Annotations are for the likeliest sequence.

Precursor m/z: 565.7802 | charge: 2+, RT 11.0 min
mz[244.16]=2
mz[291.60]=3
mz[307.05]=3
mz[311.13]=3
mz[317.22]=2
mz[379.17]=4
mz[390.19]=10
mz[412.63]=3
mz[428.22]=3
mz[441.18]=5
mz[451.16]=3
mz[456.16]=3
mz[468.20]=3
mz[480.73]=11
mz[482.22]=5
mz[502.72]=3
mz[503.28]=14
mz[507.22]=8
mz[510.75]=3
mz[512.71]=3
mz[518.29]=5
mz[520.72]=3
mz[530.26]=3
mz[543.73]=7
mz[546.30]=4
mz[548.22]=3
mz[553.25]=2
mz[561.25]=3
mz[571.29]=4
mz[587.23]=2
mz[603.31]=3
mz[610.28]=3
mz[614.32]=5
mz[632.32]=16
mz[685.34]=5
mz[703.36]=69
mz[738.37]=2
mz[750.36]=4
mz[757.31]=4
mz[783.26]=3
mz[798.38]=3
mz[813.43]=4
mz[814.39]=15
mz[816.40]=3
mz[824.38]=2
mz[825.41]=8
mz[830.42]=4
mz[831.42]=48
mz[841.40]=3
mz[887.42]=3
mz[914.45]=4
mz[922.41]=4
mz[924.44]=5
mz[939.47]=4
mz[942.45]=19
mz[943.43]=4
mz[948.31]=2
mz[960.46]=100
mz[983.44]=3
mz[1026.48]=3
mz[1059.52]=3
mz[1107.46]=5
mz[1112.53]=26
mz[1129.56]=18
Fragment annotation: 390.19 y4, 503.28 y5 +L, 632.32 y6 +E, 703.36 y7 +A, 831.42 y8 +Q, 960.46 y9 +E, 480.73 y9²⁺, 1059.52 y10 +V, 530.26 y10²⁺, 798.38 b8, 614.32 y6-H2O, 685.34 y7-H2O, 814.39 y8-NH3, 942.45 y9-H2O, 943.43 y9-NH3, 482.22 b5-NH3, 610.28 b6-H2O
Putative peptide: AVEQAELGEGK
Confidence: 99%
Modifications: none; Calculated monoisotopic mass: 1129.5615 Da; Mass error: -13.8 ppm; Protein's organism: Periconia digitata; Peptide ends: one end was not made by the enzyme

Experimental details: The sample comes from Periconia digitata. The sample: strain: Y3 (CNCM I-4278); material: mycelium. The enzyme used for digestion was trypsin. Spectra were acquired on timsTOF Pro.